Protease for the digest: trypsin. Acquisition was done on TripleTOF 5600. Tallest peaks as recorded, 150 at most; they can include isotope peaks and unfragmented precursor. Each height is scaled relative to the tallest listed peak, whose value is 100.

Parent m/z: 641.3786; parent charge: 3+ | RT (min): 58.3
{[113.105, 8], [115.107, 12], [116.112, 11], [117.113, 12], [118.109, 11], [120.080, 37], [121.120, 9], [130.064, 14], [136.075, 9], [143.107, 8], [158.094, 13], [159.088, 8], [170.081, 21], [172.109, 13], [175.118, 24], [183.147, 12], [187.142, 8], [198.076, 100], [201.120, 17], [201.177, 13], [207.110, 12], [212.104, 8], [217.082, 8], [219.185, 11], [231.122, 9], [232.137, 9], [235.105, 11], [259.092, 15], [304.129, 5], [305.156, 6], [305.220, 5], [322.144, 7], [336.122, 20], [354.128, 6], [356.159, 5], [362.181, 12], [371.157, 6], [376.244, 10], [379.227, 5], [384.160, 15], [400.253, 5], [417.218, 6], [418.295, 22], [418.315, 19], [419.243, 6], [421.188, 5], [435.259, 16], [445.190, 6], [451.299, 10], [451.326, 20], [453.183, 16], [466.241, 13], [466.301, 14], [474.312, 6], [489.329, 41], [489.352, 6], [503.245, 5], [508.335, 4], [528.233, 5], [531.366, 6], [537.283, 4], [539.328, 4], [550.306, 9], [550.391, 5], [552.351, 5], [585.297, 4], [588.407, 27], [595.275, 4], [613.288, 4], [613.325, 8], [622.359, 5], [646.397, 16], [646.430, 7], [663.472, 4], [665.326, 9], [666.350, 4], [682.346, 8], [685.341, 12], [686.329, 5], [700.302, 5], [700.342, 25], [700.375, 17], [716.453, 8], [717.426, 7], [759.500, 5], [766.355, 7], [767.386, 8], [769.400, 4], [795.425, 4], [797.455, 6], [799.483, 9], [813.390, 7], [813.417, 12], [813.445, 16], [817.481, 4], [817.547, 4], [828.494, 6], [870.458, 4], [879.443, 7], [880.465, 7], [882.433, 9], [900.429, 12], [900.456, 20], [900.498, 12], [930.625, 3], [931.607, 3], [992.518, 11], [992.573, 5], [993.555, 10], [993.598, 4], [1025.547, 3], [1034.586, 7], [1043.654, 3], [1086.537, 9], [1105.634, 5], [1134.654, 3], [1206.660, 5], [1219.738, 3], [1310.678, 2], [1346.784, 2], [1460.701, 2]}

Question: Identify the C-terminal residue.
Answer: Arginine (R)

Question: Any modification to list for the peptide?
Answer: Yes. The peptide carries the following: an iTRAQ 8-plex tag on the N-terminus.

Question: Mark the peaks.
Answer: 175.12 [y(1) +R], 550.31 [y(4) +DLF], 665.33 [y(5) +D], 766.36 [y(6) +T], 879.44 [y(7) +I], 992.52 [y(8) +L], 1105.63 [y(9) +L], 1206.66 [y(10) +T], 418.30 [b(1) +(+304.21)-L], 489.33 [b(2) +A], 588.41 [b(3) +V], 716.45 [b(4) +Q], 1043.65 [b(7) +TLL], 158.09 [y(1)-NH3], 305.16 [y(2)-NH3], 799.48 [b(5)-H2O], 113.11 [tag reporter], 115.11 [tag reporter], 116.11 [tag reporter], 117.11 [tag reporter], 118.11 [tag reporter], 121.12 [tag reporter]

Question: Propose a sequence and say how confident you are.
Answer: (+304.21)-LAVQTLLITDDLFR
Confidence: very high, 99%

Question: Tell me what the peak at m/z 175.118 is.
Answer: Ion y(1) is the peak at m/z 175.118: the last residue (R), charge 1+.

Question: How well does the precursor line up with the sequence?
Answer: The calculated m/z comes out at 641.3803, for an error of -2.7 ppm.

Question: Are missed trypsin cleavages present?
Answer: It has none.